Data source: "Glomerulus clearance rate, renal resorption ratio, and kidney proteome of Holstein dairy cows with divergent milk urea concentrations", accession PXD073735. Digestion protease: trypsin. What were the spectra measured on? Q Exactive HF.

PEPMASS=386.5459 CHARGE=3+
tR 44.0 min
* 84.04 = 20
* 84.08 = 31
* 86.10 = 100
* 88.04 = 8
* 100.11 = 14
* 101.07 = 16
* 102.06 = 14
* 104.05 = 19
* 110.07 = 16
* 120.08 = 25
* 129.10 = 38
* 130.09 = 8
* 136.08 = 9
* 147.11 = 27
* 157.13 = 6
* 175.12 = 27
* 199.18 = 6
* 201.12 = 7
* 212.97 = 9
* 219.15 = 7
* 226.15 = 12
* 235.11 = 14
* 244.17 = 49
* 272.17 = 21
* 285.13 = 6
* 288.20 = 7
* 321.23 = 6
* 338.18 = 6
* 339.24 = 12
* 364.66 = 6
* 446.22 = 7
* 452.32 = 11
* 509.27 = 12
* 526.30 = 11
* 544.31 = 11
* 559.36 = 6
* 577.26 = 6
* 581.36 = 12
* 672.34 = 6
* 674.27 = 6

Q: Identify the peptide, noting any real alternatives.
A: KPLLEMSDPK
ID confidence: confident, 99%

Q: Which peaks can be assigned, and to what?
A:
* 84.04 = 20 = Imm-E-H2O
* 84.08 = 31 = Imm-K-NH3
* 86.10 = 100 = Imm-L/I
* 88.04 = 8 = Imm-D
* 100.11 = 14 = n/a
* 101.07 = 16 = n/a
* 102.06 = 14 = Imm-E
* 104.05 = 19 = Imm-M
* 110.07 = 16 = n/a
* 120.08 = 25 = n/a
* 129.10 = 38 = y1-H2O
* 130.09 = 8 = y1-NH3
* 136.08 = 9 = n/a
* 147.11 = 27 = y1
* 157.13 = 6 = n/a
* 175.12 = 27 = n/a
* 199.18 = 6 = n/a
* 201.12 = 7 = n/a
* 212.97 = 9 = n/a
* 219.15 = 7 = n/a
* 226.15 = 12 = b2
* 235.11 = 14 = n/a
* 244.17 = 49 = y2
* 272.17 = 21 = n/a
* 285.13 = 6 = n/a
* 288.20 = 7 = n/a
* 321.23 = 6 = b3-H2O
* 338.18 = 6 = n/a
* 339.24 = 12 = b3
* 364.66 = 6 = n/a
* 446.22 = 7 = y4
* 452.32 = 11 = b4
* 509.27 = 12 = n/a
* 526.30 = 11 = n/a
* 544.31 = 11 = n/a
* 559.36 = 6 = n/a
* 577.26 = 6 = y5
* 581.36 = 12 = b5
* 672.34 = 6 = n/a
* 674.27 = 6 = n/a

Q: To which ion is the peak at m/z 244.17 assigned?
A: The ion y2 gives the peak at m/z 244.17; it corresponds to the last 2 residues (PK), charge 1+.

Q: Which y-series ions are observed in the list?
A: y1, y2, y4 and y5.